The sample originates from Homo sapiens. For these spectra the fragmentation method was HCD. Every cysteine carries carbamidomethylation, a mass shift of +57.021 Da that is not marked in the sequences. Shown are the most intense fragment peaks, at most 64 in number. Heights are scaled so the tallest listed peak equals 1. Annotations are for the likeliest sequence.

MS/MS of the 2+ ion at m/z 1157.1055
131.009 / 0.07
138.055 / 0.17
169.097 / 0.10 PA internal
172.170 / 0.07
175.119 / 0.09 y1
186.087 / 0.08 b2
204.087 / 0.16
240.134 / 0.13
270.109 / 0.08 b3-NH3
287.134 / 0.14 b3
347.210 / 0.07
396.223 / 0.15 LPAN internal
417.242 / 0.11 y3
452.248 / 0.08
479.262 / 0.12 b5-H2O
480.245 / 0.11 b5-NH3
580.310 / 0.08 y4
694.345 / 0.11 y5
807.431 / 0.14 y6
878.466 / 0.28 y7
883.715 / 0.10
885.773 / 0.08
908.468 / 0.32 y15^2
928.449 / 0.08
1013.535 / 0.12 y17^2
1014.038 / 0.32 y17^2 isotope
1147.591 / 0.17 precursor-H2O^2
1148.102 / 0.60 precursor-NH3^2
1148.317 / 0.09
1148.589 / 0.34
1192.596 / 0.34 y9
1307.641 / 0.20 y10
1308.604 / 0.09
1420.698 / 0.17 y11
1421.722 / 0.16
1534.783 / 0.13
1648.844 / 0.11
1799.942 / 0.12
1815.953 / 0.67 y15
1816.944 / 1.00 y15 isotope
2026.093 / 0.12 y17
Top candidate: QGTPLPANILDWQALNYEIR with an M+1 precursor (prob. 90%)
Elemental formula: C105H162N28O31
Matched intensity: 73%
Bond coverage: 12 of 19
Protein: Serum amyloid P-component (APCS, P02743)